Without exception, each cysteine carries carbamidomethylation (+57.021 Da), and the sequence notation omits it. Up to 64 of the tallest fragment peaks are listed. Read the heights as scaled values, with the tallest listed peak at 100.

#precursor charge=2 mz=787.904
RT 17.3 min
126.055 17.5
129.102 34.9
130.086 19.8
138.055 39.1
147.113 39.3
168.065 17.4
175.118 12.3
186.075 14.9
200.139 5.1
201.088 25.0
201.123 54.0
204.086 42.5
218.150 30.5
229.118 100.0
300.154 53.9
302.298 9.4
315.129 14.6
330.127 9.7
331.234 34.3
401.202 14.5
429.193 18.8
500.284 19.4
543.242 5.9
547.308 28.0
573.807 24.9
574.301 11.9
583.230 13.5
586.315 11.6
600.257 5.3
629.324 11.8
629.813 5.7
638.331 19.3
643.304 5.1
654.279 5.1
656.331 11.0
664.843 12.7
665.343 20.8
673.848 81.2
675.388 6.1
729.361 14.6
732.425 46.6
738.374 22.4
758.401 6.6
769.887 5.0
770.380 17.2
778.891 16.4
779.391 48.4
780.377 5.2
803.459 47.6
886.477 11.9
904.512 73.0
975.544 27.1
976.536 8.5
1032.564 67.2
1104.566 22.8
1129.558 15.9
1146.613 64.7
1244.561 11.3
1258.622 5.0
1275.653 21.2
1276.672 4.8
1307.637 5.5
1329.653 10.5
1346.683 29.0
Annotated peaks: 129.10 y1-H2O | 130.09 y1-NH3 | 147.11 y1 | 200.14 y2-H2O | 201.09 internal EA | 201.12 a2 | 218.15 y2 | 229.12 b2 | 300.15 b3 | 315.13 internal AEN | 330.13 internal EAE | 331.23 y3 | 401.20 a4 | 429.19 b4 | 543.24 b5 | 547.31 y5 | 573.81 y12(2+) | 583.23 b6-NH3 | 600.26 b6 | 629.32 y13-H2O(2+) | 629.81 y13-NH3(2+) | 638.33 y13(2+) | 654.28 b7-NH3 | 664.84 y14-H2O(2+) | 665.34 y14-NH3(2+) | 673.85 y14(2+) | 729.36 y15-H2O(2+) | 732.43 y7 | 738.37 y15(2+) | 778.89 parent-H2O(2+) | 779.39 parent-NH3(2+) | 803.46 y8 | 904.51 y9 | 975.54 y10 | 1032.56 y11 | 1129.56 b12 | 1146.61 y12 | 1244.56 b13 | 1258.62 y13-NH3 | 1275.65 y13 | 1329.65 y14-NH3 | 1346.68 y14
Proposed peptide: VEAENGATAGKTDLAK
Confidence: very high
Not ruled out: -
PTMs: none
Elemental formula: C65H111N19O26
Intensity explained: 80%
Bonds covered: 14 of 15
Observed mass: 1573.793 Da
Residues the ladder does not order: G10-K11

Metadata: The digest was prepared with trypsin.